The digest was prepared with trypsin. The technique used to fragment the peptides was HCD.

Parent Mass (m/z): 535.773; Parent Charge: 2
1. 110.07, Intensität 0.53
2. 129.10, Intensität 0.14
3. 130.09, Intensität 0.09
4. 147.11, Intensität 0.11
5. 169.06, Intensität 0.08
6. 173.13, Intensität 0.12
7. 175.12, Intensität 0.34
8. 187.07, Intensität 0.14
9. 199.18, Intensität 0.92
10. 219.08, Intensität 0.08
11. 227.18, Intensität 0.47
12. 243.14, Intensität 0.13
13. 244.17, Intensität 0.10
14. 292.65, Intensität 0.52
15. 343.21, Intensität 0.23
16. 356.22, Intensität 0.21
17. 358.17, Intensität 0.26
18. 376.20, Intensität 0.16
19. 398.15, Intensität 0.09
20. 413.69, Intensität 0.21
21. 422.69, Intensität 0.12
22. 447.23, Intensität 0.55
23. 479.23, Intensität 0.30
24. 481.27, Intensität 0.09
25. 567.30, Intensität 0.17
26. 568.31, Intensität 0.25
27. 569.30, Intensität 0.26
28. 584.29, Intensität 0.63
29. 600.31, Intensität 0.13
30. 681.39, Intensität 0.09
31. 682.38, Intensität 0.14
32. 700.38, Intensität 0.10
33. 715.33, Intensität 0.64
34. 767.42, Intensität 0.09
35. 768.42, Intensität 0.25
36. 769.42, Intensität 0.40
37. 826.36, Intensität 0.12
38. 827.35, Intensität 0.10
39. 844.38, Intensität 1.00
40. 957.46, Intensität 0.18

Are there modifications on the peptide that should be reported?
The answer is no.

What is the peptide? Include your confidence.
1) LLEMHANSR (almost certain)

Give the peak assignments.
175.12  y1+
376.20  y3+
447.23  y4+
584.29  y5+
292.65  y5++
715.33  y6+
358.17  y6++
844.38  y7+
422.69  y7++
957.46  y8+
479.23  y8++
227.18  b2+
356.22  b3+
826.36  y7-H2O+
827.35  y7-NH3+
413.69  y7-H2O++
199.18  a2+
243.14  internal LE
398.15  internal EMH
110.07  immonium H

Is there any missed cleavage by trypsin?
Zero missed sites.

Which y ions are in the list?
y1, y3, y4, y5, y6, y7 and y8.

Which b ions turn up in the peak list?
b2 and b3.